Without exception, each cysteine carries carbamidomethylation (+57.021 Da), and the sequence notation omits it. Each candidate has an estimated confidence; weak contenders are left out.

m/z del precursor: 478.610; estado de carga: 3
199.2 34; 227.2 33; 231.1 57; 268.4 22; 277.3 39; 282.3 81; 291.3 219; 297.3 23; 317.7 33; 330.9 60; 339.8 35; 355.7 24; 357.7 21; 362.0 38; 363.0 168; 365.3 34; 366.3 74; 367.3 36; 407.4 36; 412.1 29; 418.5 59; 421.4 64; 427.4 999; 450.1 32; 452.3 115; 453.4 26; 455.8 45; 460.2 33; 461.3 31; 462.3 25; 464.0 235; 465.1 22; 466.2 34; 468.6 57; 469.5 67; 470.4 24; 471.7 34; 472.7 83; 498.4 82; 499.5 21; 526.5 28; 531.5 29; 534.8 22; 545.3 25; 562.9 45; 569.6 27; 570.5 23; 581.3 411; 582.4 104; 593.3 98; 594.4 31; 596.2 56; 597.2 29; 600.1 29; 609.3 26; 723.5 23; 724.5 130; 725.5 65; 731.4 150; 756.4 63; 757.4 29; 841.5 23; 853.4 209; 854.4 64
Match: RPIITPYIDAFK
How sure: 0.99
Modifications: none
Theoretical neutral mass: 1432.8078 Da
Bond coverage: 4 of 11
Precursor neutral mass: 1432.808 Da
Fragment assignments:
ion	m/z
y7^2+	427.4
b5	581.3
b5^2+	291.3
y7	853.4
a4	452.3
b5 isotope	582.4
y5	593.3
precursor-H2O^3+	472.7
b5-H2O^2+	282.3
y7 isotope	854.4
y6	756.4
y3	365.3
y5 isotope	594.4
y6 isotope	757.4
b7	841.5

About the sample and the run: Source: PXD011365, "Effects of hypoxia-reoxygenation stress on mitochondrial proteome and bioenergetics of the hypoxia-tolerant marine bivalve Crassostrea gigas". Sampled organism(s): Magallana gigas. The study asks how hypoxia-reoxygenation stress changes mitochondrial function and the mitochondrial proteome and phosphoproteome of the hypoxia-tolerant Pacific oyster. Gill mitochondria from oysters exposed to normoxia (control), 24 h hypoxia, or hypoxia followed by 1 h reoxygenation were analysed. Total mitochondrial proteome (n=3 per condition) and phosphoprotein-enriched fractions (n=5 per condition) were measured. Experimental condition: material: gill mitochondria; extract: phosphoprotein-enriched mitochondrial proteins. The digest was prepared with trypsin. The fragment scans are low resolution (about ±0.5 m/z).